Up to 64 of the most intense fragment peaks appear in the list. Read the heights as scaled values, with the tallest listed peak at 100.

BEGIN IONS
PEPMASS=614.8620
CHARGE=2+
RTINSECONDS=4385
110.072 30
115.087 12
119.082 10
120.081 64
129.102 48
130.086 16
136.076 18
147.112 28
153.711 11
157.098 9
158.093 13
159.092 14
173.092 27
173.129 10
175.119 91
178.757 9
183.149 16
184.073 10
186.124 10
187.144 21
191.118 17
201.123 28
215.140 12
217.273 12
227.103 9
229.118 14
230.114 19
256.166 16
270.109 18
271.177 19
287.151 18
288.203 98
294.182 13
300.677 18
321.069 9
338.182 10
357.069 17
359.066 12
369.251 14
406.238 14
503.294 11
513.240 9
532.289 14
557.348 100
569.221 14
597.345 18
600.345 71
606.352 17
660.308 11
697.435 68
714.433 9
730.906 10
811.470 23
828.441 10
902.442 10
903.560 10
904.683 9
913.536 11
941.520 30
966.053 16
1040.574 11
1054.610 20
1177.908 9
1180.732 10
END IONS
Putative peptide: DLFRPAGAIIR (0.99)
Formula: C56H93N17O14; Share of listed intensity explained: 43%; Backbone bonds with an ion: 6 of 10; Species: Phaffia rhodozyma; Residues the ladder does not order: F3-R4, P5-A8
Peaks accounted for:
- immonium F, 120.081
- y1-NH3, 158.093
- y1, 175.119
- a2, 201.123
- b2, 229.118
- y2-NH3, 271.177
- y2, 288.203
- b4, 532.289
- y10++, 557.348
- precursor-NH3++, 606.352
- y7, 697.435
- b8, 828.441
- b9, 941.520
- b10, 1054.610

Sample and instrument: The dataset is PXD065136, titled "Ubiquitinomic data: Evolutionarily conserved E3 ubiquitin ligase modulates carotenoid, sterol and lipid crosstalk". Origin (species): Phaffia rhodozyma. The digesting enzyme was trypsin. For these measurements the instrument was Q Exactive HF-X and fragmentation was done by HCD.